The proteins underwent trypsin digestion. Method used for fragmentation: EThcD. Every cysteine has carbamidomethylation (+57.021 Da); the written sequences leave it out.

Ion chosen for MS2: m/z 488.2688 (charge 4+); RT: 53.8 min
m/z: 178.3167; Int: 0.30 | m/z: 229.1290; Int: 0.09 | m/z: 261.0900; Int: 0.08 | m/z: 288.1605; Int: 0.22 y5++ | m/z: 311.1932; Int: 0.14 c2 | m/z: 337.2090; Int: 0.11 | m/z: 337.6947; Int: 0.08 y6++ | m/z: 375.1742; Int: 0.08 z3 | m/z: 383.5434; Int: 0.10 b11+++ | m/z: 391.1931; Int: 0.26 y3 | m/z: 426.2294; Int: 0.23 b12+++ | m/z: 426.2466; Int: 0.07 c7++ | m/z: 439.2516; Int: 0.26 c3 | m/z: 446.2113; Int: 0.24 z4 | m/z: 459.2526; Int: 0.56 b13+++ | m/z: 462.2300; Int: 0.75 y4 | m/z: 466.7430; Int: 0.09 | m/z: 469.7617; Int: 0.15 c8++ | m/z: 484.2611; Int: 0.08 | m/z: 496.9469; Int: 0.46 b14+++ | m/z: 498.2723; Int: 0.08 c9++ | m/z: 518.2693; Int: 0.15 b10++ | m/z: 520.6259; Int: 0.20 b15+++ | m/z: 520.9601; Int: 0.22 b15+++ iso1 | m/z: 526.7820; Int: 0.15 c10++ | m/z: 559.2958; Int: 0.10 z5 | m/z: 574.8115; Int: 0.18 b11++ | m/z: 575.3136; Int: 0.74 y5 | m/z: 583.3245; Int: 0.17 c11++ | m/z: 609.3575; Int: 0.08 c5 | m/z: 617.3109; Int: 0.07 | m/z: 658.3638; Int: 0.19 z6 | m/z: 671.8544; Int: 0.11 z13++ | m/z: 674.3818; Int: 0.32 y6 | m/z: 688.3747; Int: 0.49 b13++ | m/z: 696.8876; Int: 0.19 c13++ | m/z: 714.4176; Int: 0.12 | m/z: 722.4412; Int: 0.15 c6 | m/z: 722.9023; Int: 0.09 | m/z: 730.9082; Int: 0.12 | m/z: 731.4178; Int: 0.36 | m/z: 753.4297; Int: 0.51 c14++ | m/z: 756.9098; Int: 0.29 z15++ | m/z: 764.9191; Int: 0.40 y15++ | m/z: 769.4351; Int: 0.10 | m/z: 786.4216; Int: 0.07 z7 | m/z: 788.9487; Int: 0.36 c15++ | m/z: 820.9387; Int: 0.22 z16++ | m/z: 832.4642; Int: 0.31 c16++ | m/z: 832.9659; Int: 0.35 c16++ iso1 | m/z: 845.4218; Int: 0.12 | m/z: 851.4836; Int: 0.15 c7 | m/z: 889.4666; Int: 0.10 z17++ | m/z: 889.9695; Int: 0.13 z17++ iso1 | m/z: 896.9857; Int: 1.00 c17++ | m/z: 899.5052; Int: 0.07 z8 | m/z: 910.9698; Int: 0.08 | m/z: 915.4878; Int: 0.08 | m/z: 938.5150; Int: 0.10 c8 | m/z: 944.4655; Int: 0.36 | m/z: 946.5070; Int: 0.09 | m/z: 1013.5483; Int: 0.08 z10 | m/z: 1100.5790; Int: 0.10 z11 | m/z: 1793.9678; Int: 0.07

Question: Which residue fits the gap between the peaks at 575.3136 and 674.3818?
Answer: Between the peaks lies a gap of 99.0682, matching valine (V), for which the residue mass is 99.0684.

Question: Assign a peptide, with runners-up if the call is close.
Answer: RHQAVLESGGLQVIASER
Match probability: 99%

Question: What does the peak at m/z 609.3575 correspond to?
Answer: That's c5 at m/z 609.3575, in other words the first 5 residues (RHQAV), charge 1+.

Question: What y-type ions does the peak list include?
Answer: y3, y4, y5, y6 and y15.